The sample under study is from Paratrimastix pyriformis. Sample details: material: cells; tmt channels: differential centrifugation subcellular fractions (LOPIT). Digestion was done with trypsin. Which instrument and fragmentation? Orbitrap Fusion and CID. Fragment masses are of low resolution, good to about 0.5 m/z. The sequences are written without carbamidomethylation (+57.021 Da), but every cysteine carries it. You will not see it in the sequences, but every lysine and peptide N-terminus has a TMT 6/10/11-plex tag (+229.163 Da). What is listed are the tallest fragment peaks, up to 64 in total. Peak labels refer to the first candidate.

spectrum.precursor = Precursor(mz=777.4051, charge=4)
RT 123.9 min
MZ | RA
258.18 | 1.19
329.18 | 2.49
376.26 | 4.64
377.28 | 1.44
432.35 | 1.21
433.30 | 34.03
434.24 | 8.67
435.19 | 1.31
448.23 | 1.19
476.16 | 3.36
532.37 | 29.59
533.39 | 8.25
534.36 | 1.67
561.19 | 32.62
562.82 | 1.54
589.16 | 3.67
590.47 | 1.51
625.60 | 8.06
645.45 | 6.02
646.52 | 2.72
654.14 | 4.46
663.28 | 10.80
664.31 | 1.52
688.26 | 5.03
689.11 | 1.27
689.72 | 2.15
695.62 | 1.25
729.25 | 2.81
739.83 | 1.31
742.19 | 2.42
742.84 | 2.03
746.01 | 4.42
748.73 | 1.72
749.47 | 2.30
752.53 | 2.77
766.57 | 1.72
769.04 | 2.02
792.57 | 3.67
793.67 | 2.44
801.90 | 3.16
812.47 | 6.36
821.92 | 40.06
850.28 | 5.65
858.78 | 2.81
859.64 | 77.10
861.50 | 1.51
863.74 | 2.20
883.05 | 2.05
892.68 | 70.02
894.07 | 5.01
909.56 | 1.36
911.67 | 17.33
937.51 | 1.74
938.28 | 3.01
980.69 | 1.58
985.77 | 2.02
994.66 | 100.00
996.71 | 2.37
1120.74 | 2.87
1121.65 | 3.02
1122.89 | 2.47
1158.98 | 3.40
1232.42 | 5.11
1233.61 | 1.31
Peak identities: y1 +K at 376.26 | y2 +G at 433.30 | y3 +V at 532.37 | y4 +I at 645.45 | y5 +F at 792.57 | y8 +PCA at 1120.74 | y8^2 at 561.19 | b15^3 at 625.60 | b16^3 +I at 663.28 | y1+i at 377.28 | y2+i at 434.24 | y3+i at 533.39 | y4+i at 646.52 | y5+i at 793.67
Match: GQVHADYFHAFGQEGIPCAFIVGK
How sure: almost certain, 99%
PTMs: only the fixed ones
Molecular formula: C138[13C]8H214N34[15N]2O37S
Precursor error: +0.4 ppm
Matched intensity: 27%
Bonds covered: 7 of 23
Protein match: Hsp70-Hsp90 organizing protein 2 (PAPYR_10873, A0ABQ8U510)
Order not fixed by the main ion series: G1-G15, P17-A19